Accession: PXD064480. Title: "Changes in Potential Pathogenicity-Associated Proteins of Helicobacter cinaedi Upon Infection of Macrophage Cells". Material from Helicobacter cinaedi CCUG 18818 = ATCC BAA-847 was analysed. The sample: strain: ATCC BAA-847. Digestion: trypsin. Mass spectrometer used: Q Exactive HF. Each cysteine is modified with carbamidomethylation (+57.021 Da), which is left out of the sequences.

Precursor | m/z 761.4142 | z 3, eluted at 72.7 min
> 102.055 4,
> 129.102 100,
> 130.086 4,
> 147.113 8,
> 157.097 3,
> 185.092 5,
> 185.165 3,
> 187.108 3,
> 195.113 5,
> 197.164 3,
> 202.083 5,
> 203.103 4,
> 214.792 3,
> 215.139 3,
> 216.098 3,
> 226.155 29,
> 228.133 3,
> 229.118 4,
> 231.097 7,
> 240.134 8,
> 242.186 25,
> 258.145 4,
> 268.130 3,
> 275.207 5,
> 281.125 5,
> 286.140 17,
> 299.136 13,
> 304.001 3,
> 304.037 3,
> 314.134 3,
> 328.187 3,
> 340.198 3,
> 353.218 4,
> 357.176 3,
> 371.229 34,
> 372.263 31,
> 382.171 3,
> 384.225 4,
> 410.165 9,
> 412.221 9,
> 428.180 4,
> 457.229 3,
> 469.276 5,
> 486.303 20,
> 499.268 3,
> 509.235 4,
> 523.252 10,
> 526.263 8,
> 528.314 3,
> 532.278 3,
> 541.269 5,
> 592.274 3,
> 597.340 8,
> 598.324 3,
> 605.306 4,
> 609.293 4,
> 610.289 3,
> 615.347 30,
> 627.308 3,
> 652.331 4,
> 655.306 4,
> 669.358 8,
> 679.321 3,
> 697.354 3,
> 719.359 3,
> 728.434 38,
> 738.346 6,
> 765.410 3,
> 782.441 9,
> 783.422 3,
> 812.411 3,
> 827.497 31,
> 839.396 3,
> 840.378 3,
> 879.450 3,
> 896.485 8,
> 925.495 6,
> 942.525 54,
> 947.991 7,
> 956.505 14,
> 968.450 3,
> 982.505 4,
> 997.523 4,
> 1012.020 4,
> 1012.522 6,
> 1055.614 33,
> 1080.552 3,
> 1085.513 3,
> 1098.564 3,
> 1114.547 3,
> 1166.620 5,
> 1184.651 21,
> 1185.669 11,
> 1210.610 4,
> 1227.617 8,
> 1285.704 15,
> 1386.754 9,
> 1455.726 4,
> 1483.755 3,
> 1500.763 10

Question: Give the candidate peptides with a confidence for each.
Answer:
#1 IKEPSNLNTTELDVIENPKK: 0.99

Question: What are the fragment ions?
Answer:
- 102.055: imm(E)
- 129.102: y1-H2O
- 130.086: y1-NH3
- 147.113: y1
- 157.097: int PS-CO
- 185.092: int PS
- 202.083: int SN
- 203.103: int TT
- 216.098: int NT
- 226.155: int PK
- 228.133: int NL
- 229.118: int LD
- 231.097: int TE
- 240.134: int KE-H2O
- 242.186: b2
- 258.145: int KE
- 275.207: y2
- 281.125: int PSN-H2O
- 299.136: int PSN
- 314.134: int EPS
- 328.187: int LDV
- 340.198: int NPK
- 353.218: b3-H2O
- 357.176: int IEN
- 371.229: b3
- 372.263: y3
- 412.221: int PSNL
- 428.180: int EPSN
- 457.229: int ELDV
- 469.276: y4-NH3
- 486.303: y4
- 499.268: b9++
- 526.263: int PSNLN
- 528.314: y9++
- 597.340: y5-H2O
- 598.324: y5-NH3
- 605.306: b11-H2O++
- 615.347: y5
- 627.308: int PSNLNT
- 652.331: b6-NH3
- 669.358: b6
- 719.359: b13-H2O++
- 728.434: y6
- 765.410: b7-NH3
- 782.441: b7
- 827.497: y7
- 879.450: b8-NH3
- 896.485: b8
- 925.495: y8-NH3
- 942.525: y8
- 947.991: y17-NH3++
- 956.505: y17++
- 997.523: b9
- 1012.020: y18-H2O++
- 1012.522: y18-NH3++
- 1055.614: y9
- 1098.564: b10
- 1184.651: y10
- 1210.610: b11-NH3
- 1227.617: b11
- 1285.704: y11
- 1386.754: y12
- 1455.726: b13
- 1483.755: y13-NH3

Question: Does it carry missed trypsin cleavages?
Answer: 2, located after K2 and K19.

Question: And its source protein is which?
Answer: Lipoprotein (HCBAA847_2157, A0AAI8QI34), residues 161 to 180.

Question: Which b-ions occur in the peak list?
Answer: b2, b3, b6, b7, b8, b9, b10, b11 and b13.